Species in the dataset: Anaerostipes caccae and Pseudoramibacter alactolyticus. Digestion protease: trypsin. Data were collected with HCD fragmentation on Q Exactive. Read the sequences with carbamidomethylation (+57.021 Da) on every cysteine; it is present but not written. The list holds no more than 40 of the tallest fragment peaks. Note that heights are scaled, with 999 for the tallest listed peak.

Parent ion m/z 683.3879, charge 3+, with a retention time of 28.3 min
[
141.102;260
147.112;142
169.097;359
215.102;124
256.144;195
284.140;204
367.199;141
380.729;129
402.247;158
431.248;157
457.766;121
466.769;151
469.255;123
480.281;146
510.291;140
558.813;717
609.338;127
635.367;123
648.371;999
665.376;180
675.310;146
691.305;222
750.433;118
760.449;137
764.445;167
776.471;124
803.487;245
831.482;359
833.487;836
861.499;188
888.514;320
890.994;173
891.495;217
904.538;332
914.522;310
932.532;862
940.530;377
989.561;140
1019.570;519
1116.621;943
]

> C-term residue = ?
K (lysine).

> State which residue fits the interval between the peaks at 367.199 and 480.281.
Subtraction gives 113.082, which matches the residue mass of leucine or isoleucine (L/I) (113.084).

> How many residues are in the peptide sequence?
Length: 20 residues.

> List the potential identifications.
APVGRPGPVTPWGKPALGYK (confidence 99%)

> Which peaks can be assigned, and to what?
| m/z | ion |
|---|---|
| 141.102 | a2 |
| 147.112 | y1 |
| 169.097 | b2 |
| 256.144 | internal-PW-CO |
| 284.140 | internal-PW |
| 367.199 | y3 |
| 457.766 | b10-H2O 2+ |
| 466.769 | b10 2+ |
| 469.255 | internal-PWGK |
| 480.281 | y4 |
| 510.291 | y9 2+ |
| 558.813 | y10 2+ |
| 609.338 | y11 2+ |
| 635.367 | b7 |
| 648.371 | y6 |
| 776.471 | y7 |
| 803.487 | a9 |
| 831.482 | b9 |
| 833.487 | y8 |
| 890.994 | y17 2+ |
| 891.495 | y17 2+ 13C |
| 904.538 | a10 |
| 914.522 | b10-H2O |
| 932.532 | b10 |
| 940.530 | y18 2+ |
| 1019.570 | y9 |
| 1116.621 | y10 |